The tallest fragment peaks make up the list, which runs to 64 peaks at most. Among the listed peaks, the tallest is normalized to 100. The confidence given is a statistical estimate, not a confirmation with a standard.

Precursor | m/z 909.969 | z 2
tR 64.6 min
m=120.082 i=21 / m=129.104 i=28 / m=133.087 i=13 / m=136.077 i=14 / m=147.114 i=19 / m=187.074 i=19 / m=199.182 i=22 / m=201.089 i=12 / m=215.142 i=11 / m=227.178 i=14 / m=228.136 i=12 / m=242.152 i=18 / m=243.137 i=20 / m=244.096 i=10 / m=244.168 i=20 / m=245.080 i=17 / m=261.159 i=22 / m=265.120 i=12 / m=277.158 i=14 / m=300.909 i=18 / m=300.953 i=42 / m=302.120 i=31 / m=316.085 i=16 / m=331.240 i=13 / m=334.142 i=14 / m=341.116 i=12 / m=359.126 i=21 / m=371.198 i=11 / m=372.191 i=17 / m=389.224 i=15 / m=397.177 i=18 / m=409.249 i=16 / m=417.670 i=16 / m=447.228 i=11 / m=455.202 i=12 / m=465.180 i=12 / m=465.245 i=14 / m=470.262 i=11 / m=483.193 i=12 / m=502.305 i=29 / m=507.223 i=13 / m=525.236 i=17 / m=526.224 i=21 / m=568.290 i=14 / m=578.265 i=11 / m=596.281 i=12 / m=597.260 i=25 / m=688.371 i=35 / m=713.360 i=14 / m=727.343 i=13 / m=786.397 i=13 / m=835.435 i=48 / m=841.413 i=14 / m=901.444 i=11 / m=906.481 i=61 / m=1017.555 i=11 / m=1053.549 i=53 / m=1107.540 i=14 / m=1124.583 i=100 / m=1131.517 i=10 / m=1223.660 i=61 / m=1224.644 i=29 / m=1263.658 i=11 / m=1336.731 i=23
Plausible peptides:
#1 MSTYLVAFAFGELQNK	99%
Bond coverage: 11 of 15; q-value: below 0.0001; Neutral mass: 1817.923 Da
Matched peaks: {"1124.583": "y10", "906.481": "y8", "1223.660": "y11", "1053.549": "y9", "835.435": "y7", "688.371": "y6", "302.120": "b3-H2O", "502.305": "y4", "129.104": "y1-H2O", "1336.731": "y12", "261.159": "y2", "120.082": "imm(F)", "243.137": "int. EL", "147.114": "y1", "187.074": "int. GE", "242.152": "int. LQ", "372.191": "y3-NH3", "389.224": "y3", "136.077": "imm(Y)", "334.142": "int. FGE", "277.158": "int. YL", "568.290": "a5", "596.281": "b5", "465.180": "b4-H2O", "265.120": "int. TY", "455.202": "a4", "483.193": "b4", "215.142": "int. EL-CO", "447.228": "int. FGEL", "578.265": "b5-H2O", "901.444": "parent-NH3 2+", "371.198": "int. ELQ"}

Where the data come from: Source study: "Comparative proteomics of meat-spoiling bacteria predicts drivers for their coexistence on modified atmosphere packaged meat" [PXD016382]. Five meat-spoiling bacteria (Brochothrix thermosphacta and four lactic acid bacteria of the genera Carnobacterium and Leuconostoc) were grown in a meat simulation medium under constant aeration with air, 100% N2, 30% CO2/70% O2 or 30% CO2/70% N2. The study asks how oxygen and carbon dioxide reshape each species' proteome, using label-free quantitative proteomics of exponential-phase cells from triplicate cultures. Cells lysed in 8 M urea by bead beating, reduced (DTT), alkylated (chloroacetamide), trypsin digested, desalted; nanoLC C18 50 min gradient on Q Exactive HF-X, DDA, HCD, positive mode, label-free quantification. Sample conditions: material: bacterial cells; medium: meat simulation medium; time: exponential growth phase. Proteins were proteolysed with trypsin. Fragmentation: HCD; instrument: Q Exactive HF-X.